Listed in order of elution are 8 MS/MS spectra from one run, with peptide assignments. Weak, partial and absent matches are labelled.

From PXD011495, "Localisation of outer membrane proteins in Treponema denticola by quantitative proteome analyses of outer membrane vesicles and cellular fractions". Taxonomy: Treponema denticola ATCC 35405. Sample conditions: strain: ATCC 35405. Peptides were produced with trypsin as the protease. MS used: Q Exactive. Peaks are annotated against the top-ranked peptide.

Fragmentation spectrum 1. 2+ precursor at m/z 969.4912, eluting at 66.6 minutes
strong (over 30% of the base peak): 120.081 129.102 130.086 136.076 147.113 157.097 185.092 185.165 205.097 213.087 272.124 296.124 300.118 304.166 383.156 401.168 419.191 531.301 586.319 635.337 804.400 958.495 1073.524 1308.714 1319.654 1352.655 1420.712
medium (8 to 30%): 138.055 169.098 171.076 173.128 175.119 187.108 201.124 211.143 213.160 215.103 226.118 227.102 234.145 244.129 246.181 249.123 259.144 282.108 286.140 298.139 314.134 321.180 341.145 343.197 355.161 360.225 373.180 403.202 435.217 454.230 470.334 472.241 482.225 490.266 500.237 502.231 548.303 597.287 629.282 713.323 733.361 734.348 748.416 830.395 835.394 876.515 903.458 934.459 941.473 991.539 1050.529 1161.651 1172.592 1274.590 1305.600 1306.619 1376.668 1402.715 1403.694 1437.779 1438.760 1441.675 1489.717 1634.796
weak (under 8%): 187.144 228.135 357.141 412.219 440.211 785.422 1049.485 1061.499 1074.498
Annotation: y1 147.113, y2 234.145, y3 321.180, y4 435.217, y5 548.303, y6 635.337, y7 748.416, y8 876.515, y9 991.539, y11 1161.651, y12 1308.714, y13 1437.779, b2 185.092, b3 300.118, b4 401.168, b5 500.237, b6 629.282, b10 1061.499, y1-H2O 129.102, y1-NH3 130.086, y13-NH3 1420.712, b3-H2O 282.108, b4-H2O 383.156, b5-H2O 482.225, a2 157.097, a3 272.124, a5 472.241, internal GID 286.140, internal PDT-H2O 296.124, internal PDT 314.134, imm(F) 120.081
Proposed sequence: SPDTVEFGIDKISLNSSK picked at isotope +1 - very likely

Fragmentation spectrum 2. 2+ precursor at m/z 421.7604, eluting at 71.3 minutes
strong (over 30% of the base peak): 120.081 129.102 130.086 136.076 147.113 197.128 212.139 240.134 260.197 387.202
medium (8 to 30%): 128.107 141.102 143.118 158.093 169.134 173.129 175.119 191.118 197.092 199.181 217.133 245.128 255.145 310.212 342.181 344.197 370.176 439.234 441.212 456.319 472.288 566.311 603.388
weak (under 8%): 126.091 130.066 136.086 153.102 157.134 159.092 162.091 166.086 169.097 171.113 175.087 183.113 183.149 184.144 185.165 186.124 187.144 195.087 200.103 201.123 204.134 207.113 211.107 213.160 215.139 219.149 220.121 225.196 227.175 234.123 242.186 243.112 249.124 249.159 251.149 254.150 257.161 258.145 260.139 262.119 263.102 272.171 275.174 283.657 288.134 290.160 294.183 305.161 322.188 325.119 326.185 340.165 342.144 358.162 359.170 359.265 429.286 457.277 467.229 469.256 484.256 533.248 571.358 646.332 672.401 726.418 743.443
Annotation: y1 147.113, y2 260.197, y3 359.265, y4 456.319, y5 603.388, b1 126.091, b2 240.134, b3 387.202, b4 484.256, y1-H2O 129.102, y1-NH3 130.086, y2-H2O 242.186, b3-NH3 370.176, b4-NH3 467.229, a2 212.139, internal PV-CO 169.134, internal VI-CO 185.165, internal PV 197.128, internal VI 213.160, internal FP-CO 217.133, internal NF-CO 234.123, internal FP 245.128, internal NF 262.119, internal PVI 310.212, internal FPV 344.197, internal NFP 359.170, internal FPVI 457.277, imm(F) 120.081
Proposed sequence: [+26.0157]-VNFPVIK - toss-up

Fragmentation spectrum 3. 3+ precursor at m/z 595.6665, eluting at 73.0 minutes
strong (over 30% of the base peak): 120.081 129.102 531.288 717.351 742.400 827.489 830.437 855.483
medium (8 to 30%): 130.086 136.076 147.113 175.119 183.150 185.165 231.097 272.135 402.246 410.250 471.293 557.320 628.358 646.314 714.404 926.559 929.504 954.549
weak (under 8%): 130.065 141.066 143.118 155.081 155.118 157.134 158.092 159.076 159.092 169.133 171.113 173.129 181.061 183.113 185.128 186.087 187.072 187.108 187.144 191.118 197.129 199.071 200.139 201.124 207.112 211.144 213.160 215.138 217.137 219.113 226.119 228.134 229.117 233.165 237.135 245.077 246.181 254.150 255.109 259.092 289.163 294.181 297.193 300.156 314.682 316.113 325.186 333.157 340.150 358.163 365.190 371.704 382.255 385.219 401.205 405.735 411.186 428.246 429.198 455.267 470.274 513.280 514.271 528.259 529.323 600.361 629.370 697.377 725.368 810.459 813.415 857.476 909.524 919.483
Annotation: y1 175.119, y2 289.163, y3 402.246, y4 531.288, y5 646.314, y6 717.351, y7 830.437, y8 929.504, b4 410.250, b5 557.320, b6 628.358, b6(2+) 314.682, b7 742.400, b7(2+) 371.704, b8 855.483, b8(2+) 428.246, b9 954.549, y1-NH3 158.092, y2-NH3 272.135, y3-NH3 385.219, y4-H2O 513.280, y7-NH3 813.415, b7-NH3 725.368, a4 382.255, a5 529.323, a6 600.361, a7 714.404, a8 827.489, a9 926.559, internal GP 155.081, internal LA-CO 157.134, internal AD-CO 159.076, internal PV-CO 169.133, internal LA 185.128, internal IV-CO 185.165, internal AN 186.087, internal AD 187.072, internal FA-CO 191.118, internal PV 197.129, internal NI-CO 200.139, internal IV 213.160, internal FA 219.113, internal NI 228.134, internal DE 245.077, internal GPV 254.150, internal LAD 300.156, internal ADE 316.113, internal FAN 333.157, internal DEI-H2O 340.150, internal DEI 358.163, internal LADE 429.198, imm(F) 120.081
Proposed sequence: RGPVFANIVLADEINR picked at isotope +1 - near certain

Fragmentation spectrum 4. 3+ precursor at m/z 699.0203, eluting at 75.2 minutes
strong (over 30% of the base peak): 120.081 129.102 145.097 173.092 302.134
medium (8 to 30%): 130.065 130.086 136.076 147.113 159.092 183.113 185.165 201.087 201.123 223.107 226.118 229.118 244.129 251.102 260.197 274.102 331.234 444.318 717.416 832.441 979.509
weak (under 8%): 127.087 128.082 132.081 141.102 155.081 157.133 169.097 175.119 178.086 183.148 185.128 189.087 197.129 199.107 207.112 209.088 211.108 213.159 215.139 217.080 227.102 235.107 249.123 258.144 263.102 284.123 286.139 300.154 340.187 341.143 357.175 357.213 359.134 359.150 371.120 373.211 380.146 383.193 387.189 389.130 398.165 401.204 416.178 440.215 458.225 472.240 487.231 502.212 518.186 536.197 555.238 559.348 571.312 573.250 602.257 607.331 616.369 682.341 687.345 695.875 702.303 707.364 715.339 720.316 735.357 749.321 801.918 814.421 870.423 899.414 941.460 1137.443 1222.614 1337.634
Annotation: y1 147.113, y2 260.197, y3 331.234, y4 444.318, y5 559.348, y6 616.369, y7 717.416, y8 832.441, y9 979.509, y11 1222.614, y12 1337.634, b2 173.092, b3 302.134, b4 401.204, y1-H2O 129.102, y1-NH3 130.086, b2-H2O 155.081, b3-H2O 284.123, b4-H2O 383.193, a2 145.097, a4 373.211, internal LA-CO 157.133, internal LA 185.128, internal VI-CO 185.165, internal DT-CO 189.087, internal AE 201.087, internal EV-CO 201.123, internal EV-H2O 211.108, internal VI 213.159, internal DT 217.080, internal EV 229.118, internal FD-CO 235.107, internal DK 244.129, internal FD 263.102, internal DTG 274.102, internal GDL 286.139, internal AEV 300.154, internal GDLA 357.175, internal IDK 357.213, internal DGW 359.134, internal TGDL 387.189, internal DTGD 389.130, internal DKDG 416.178, internal IDKD 472.240, internal KDGW 487.231, imm(F) 120.081, imm(W) 159.092
Proposed sequence: TAEVIDKDGWFDTGDLAIK picked at isotope +1 - near certain

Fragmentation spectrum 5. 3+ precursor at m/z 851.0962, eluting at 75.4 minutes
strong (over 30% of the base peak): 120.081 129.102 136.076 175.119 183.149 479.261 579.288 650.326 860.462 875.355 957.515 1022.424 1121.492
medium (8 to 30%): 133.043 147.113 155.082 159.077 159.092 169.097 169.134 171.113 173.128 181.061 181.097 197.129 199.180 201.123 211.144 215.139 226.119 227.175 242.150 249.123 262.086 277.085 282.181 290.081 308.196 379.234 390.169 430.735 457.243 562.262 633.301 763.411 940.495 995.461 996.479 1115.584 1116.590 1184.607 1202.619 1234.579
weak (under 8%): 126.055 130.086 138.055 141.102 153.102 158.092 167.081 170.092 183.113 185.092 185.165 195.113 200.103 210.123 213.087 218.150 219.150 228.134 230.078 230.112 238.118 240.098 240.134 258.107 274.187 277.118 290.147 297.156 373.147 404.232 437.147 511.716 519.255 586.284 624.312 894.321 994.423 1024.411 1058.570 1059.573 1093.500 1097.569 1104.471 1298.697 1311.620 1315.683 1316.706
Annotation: y1 175.119, y5 579.288, y5(2+) 290.147, y6 650.326, y7 763.411, y8 860.462, y8(2+) 430.735, y9 957.515, y9(2+) 479.261, y10 1058.570, y11 1115.584, y12 1202.619, b4 457.243, b5 586.284, b7 875.355, b8 1022.424, b8(2+) 511.716, b9 1121.492, b10 1234.579, y1-NH3 158.092, y5-NH3 562.262, y6-NH3 633.301, y9-NH3 940.495, y11-H2O 1097.569, y12-H2O 1184.607, b2-NH3 211.144, b9-NH3 1104.471, a8 994.423, a9 1093.500, internal AP-CO 141.102, internal PG 155.082, internal GT 159.077, internal AP 169.097, internal LS-CO 173.128, internal LS-H2O 183.113, internal PP 195.113, internal IL-CO 199.180, internal LS 201.123, internal APG 226.119, internal IL 227.175, internal ND 230.078, internal EF-CO 249.123, internal EC[+57.0215]-CO 262.086, internal EF 277.118, internal PIA 282.181, internal EC[+57.0215] 290.081, internal PPI 308.196, internal PPIA 379.234, internal C[+57.0215]EF 437.147, imm(F) 120.081, imm(C(cam)) 133.043, imm(Y) 136.076, y10+i 1059.573, y11+i 1116.590
Proposed sequence: KVNDEC[+57.0215]EFVILSGTPPIAPGSYR picked at isotope +2 - near certain

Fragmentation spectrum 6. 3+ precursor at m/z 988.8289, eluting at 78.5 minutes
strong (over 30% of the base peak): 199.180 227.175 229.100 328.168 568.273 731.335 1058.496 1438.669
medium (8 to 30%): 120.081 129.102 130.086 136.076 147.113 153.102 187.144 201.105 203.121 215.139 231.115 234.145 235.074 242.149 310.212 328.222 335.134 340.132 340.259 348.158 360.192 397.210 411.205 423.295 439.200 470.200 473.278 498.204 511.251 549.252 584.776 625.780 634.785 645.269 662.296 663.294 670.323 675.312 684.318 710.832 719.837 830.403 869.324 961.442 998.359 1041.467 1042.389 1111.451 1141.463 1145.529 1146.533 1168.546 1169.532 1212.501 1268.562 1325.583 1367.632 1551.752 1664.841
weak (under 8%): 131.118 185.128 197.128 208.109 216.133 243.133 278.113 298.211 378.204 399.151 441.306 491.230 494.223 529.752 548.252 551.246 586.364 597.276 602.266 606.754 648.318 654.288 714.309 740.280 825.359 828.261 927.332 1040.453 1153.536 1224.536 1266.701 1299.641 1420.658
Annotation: y1 147.113, y2 234.145, y3 397.210, y4 511.251, y5 568.273, y6 731.335, y7 830.403, y8 961.442, y9 1058.496, y9(2+) 529.752, y11 1299.641, b2 227.175, b3 328.222, b4 441.306, b10 1153.536, b11 1268.562, b11(2+) 634.785, b12 1367.632, b12(2+) 684.318, b13 1438.669, b13(2+) 719.837, b14 1551.752, b15 1664.841, y1-H2O 129.102, y1-NH3 130.086, y2-H2O 216.133, y4-NH3 494.223, y5-NH3 551.246, y6-NH3 714.309, y9-NH3 1041.467, y10-H2O 1168.546, y10-NH3 1169.532, y10-H2O(2+) 584.776, b3-H2O 310.212, b4-H2O 423.295, b11-H2O(2+) 625.780, b12-H2O(2+) 675.312, b13-H2O 1420.658, b13-H2O(2+) 710.832, a2 199.180, internal AL 185.128, internal LT-CO 187.144, internal LT-H2O 197.128, internal PM-CO 201.105, internal MV-CO 203.121, internal LT 215.139, internal PM 229.100, internal MV 231.115, internal IQ 242.149, internal LE 243.133, internal NY 278.113, internal ALL 298.211, internal PMV 328.168, internal YGN 335.134, internal LLI 340.259, internal PMVY 491.230, internal PMVYG 548.252, internal PMVYGN 662.296, imm(Y) 136.076, internal PMVYG+i 549.252, internal PMVYGN+i 663.294
Proposed sequence: LLTLEEDSDHDVALLIQPMVYGNYSK picked at isotope +1 - near certain

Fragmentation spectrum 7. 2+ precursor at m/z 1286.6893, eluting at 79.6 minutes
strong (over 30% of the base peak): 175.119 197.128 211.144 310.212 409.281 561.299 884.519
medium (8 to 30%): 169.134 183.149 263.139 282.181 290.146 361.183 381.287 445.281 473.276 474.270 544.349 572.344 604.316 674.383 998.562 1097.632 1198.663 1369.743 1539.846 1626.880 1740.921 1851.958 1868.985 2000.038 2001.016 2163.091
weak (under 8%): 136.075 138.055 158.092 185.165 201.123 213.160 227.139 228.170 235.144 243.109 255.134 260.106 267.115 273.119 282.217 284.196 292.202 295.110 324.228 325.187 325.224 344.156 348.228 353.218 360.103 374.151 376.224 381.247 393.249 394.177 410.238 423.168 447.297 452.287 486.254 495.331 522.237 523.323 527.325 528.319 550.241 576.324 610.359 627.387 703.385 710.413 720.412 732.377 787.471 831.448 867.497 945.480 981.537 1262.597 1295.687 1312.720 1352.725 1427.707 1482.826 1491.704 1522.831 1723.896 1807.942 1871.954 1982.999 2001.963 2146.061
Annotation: y1 175.119, y2 290.146, y3 361.183, y4 474.270, y5 561.299, y6 674.383, y7 787.471, y8 884.519, y9 998.562, y10 1097.632, y12 1312.720, y13 1369.743, y14 1482.826, y15 1539.846, y16 1626.880, y17 1740.921, y18 1868.985, y19 2000.038, y20 2163.091, b2 197.128, b3 310.212, b4 409.281, b5 572.344, b6 703.385, b7 831.448, b8 945.480, y1-NH3 158.092, y2-NH3 273.119, y3-NH3 344.156, y8-NH3 867.497, y9-NH3 981.537, y12-NH3 1295.687, y13-NH3 1352.725, y15-NH3 1522.831, y17-NH3 1723.896, y18-NH3 1851.958, y19-NH3 1982.999, y20-NH3 2146.061, b3-H2O 292.202, a2 169.134, a3 282.217, a4 381.287, a5 544.349, internal PL-CO 183.149, internal LV-CO 185.165, internal TV 201.123, internal PL 211.144, internal LV 213.160, internal VY-CO 235.144, internal QN 243.109, internal MQ 260.106, internal VY 263.139, internal YM-CO 267.115, internal YM 295.110, internal PLL 324.228, internal NPL 325.187, internal MQN 374.151, internal LVY 376.224, internal VYM 394.177, internal YMQ 423.168, internal PLVY 473.276, internal VYMQ 522.237, internal PLVYM 604.316, internal PLVYMQ 732.377, imm(Y) 136.075
Proposed sequence: VPLVYMQNSGLGNTVNPLLSLADR picked at isotope +1 - near certain

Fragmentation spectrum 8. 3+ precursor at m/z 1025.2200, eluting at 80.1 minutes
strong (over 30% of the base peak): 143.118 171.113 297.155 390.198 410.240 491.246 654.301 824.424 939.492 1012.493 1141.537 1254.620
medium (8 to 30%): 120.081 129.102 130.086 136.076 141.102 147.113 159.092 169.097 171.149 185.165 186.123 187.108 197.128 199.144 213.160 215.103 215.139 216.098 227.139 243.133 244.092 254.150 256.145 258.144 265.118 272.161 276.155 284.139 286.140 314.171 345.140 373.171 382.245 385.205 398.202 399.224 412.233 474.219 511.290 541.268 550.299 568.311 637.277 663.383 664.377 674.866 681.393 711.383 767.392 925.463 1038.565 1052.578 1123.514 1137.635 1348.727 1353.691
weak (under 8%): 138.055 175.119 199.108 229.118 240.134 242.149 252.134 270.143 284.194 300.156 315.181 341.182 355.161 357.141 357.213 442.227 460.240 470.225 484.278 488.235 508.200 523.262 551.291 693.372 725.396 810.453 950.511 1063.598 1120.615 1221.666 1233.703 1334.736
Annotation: y1 147.113, y2 276.155, y3 390.198, y4 491.246, y6 767.392, y8 925.463, y9 1012.493, y10 1141.537, y11 1254.620, y12 1353.691, b2 171.113, b3 272.161, b6 568.311, b7 681.393, b11 1221.666, b12 1334.736, y1-H2O 129.102, y1-NH3 130.086, y2-H2O 258.144, y3-NH3 373.171, y4-NH3 474.219, y5-NH3 637.277, b3-H2O 254.150, b6-H2O 550.299, b7-H2O 663.383, a2 143.118, internal PA-CO 141.102, internal PA 169.097, internal VV-CO 171.149, internal VI-CO 185.165, internal DV-CO 187.108, internal LT-H2O 197.128, internal TP 199.108, internal VV 199.144, internal VI 213.160, internal DV 215.103, internal LT 215.139, internal TN 216.098, internal ID 229.118, internal QL 242.149, internal EL 243.133, internal NE 244.092, internal TPA-H2O 252.134, internal PW-CO 256.145, internal YT 265.118, internal TPA 270.143, internal PW 284.139, internal LGI 284.194, internal GID 286.140, internal PAQ 297.155, internal ELG 300.156, internal DVV 314.171, internal WK 315.181, internal TNE 345.140, internal TPAQ 398.202, internal LGID 399.224, internal PAQL 410.240, internal PWK 412.233, internal YTNE 508.200, internal PAQLPW 693.372, internal PWKELG 711.383, imm(Y) 136.076, imm(W) 159.092
Proposed sequence: GLTPAQLPWKELGIDVVIESTGIYTNEK picked at isotope +2 - near certain